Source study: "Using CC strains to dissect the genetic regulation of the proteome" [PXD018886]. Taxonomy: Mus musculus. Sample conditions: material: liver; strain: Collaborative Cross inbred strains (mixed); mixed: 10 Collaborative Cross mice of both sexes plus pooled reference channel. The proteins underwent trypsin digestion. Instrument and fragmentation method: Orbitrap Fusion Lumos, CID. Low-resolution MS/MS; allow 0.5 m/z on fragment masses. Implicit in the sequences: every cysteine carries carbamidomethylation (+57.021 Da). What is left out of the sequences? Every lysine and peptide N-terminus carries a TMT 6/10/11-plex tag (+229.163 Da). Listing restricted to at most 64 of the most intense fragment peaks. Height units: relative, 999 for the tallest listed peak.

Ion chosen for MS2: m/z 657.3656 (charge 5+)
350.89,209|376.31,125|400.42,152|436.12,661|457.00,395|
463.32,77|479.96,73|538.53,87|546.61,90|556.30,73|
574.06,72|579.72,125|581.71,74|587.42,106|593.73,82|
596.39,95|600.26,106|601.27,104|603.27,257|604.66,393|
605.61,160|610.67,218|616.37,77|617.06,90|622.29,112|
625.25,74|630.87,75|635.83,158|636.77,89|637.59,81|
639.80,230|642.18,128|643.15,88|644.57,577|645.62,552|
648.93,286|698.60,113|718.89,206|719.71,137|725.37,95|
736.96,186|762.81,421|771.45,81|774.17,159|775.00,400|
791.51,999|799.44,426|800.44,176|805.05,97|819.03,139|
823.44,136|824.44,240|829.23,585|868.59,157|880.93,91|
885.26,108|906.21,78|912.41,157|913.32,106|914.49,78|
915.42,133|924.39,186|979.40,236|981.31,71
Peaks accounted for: y1 +K (376.31), y2 +S (463.32), y3 +H (600.26), y5 +GN (771.45), y8 2+ +IIN (556.30), y13 2+ (819.03), y14 2+ +V (868.59), y20 3+ (791.51), y21 3+ +I (829.23), b3 +PLY (603.27), b5 +PV (799.44), b6 2+ +I (457.00), b5 iso1 (800.44)
Top candidate: PLYPVIYDSNGVVLSMPPIINGNHSK
Confidence: 99%
Also possible: n/a
Monoisotopic mass: 3281.7888 Da
Share of listed intensity explained: 29%
Protein: Phenylalanine--tRNA ligase beta subunit (Farsb, Q9WUA2)
Protein's organism: Mus musculus
Precursor neutral mass: 3281.792 Da
Residues whose order the peaks leave open: P1-Y3, P4-V5, Y7-V12, L14-P18, I19-N21, G22-N23